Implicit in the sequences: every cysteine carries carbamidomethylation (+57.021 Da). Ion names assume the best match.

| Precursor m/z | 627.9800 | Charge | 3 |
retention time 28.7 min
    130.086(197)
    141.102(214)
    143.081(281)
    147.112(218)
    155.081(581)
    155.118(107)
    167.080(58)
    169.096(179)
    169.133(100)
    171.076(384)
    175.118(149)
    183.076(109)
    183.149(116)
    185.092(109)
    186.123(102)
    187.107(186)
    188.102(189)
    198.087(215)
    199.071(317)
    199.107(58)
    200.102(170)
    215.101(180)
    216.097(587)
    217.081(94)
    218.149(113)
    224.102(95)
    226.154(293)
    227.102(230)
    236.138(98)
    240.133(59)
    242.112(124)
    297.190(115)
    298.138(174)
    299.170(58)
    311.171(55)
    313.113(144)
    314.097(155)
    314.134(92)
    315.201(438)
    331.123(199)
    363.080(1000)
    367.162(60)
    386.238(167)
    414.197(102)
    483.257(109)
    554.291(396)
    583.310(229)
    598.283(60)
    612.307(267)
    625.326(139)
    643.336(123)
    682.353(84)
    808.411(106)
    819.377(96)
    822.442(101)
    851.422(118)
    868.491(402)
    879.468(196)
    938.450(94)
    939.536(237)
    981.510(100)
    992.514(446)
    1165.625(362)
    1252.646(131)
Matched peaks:
* 216.10 = b2
* 315.20 = y3
* 868.49 = y8
* 554.29 = int(PKQEA)
* 1165.63 = y11
* 199.07 = b2-NH3
* 583.31 = y11(2+)
* 147.11 = y1
* 198.09 = b2-H2O
* 331.12 = b3
* 130.09 = y1-NH3
* 188.10 = a2
* 298.14 = int(PEA)
* 386.24 = y4
* 314.10 = b3-NH3
* 313.11 = b3-H2O
* 625.33 = y6-H2O
* 1252.65 = y12
* 643.34 = y6
* 297.19 = y3-H2O
* 218.15 = y2
* 483.26 = int(PKQE)
* 414.20 = int(DVAQ)
* 314.13 = int(SPE)
* 682.35 = y13-NH3(2+)
* 240.13 = int(APA)
* 299.17 = int(VAQ)
Putative peptide: NTDVAQSPEAPKQEAPAK picked at isotope +1 (0.85)
Modifications: none
Calculated monoisotopic mass: 1879.9276 Da
Bonds covered: 10 of 17
Measured neutral mass: 1880.918 Da (M+1 peak)
Order not shown by the fragments: N1-T2, V4-Q6, P8-A10, P11-K12, Q13-E14

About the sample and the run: The sample derives from Homo sapiens. Experimental condition: material: colon mucosa biopsy (sigmoid); clinical group: ulcerative colitis (non-inflamed tissue); method: nanoLC C18, Q Exactive Plus, positive DDA, label-free. Protease used: trypsin. Precursors were fragmented using HCD.